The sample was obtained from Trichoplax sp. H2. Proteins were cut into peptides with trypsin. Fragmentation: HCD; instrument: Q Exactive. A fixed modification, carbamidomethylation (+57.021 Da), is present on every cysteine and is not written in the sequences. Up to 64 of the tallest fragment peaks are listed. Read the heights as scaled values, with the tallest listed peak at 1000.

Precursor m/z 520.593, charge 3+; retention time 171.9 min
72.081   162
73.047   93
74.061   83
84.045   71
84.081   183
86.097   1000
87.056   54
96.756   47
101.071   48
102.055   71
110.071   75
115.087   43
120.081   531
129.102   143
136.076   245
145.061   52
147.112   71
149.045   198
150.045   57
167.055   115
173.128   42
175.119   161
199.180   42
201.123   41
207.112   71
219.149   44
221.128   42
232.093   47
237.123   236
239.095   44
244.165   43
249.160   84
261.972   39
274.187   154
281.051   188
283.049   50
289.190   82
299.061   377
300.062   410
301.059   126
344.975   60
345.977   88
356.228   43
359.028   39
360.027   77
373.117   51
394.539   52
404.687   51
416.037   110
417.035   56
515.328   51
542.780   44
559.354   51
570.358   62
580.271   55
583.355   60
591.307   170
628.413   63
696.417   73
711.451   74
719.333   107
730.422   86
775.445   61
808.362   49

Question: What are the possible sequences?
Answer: SGSFPCDLHLVTAR - almost certain

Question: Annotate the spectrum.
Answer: immonium V 72.081, immonium T 74.061, immonium L/I 86.097, immonium H 110.071, immonium F 120.081, b(2) 145.061, y(1) 175.119, b(3) 232.093, internal PCD 373.117, y(9)++ 542.780, y(5) 559.354, y(10)++ 591.307, y(6) 696.417
Further peaks fit a co-eluting peptide: KGVAINFLTNDDVR (3+, m/z 521.29): y(2) 274.187, b(4) 356.228, b(6) 583.355, y(6) 719.333, b(7) 730.422